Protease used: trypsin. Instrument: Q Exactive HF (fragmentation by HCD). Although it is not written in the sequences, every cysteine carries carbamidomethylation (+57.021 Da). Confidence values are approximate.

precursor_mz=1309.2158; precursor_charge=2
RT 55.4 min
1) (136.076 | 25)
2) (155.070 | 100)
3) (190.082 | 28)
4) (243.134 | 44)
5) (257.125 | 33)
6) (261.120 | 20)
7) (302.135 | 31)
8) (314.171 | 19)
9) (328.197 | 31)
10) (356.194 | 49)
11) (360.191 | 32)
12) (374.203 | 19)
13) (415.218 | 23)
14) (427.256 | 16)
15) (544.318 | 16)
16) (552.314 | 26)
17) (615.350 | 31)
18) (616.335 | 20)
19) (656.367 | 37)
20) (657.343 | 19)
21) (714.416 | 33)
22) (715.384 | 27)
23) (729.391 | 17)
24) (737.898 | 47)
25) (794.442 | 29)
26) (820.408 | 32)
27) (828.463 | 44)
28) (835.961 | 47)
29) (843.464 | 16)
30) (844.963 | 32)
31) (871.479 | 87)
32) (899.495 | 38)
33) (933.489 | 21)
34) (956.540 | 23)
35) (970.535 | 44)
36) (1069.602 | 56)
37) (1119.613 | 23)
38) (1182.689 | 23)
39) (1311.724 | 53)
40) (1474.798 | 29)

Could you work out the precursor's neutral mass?
2616.417 Da [(m/z − 1.00728) × 2].

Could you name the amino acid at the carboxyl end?
Residue: asparagine (N).

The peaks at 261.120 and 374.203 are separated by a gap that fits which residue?
Difference 113.083, in line with leucine or isoleucine (L/I) (residue mass 113.084).

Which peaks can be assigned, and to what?
190.082,y2 +GN
261.120,y3 +A
374.203,y4 +L
616.335,y6 +LE
356.194,b5
552.314,b7 +PV
715.384,b8 +Y
828.463,b9 +L
899.495,b10 +A
970.535,b11 +A
1069.602,b12 +V
1182.689,b13 +L
1311.724,b14 +E
1474.798,b15 +Y
328.197,a5
257.125,int(GAGA)
302.135,int(TAE)
314.171,int(AEI)
360.191,int(PVY)
415.218,int(LTAE)
427.256,int(AEIL)
615.350,int(PVYLAA)
136.076,Imm-Y

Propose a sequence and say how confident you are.
VGAGAPVYLAAVLEYLTAEILELAGN
Est. probability: 99%
Also possible: -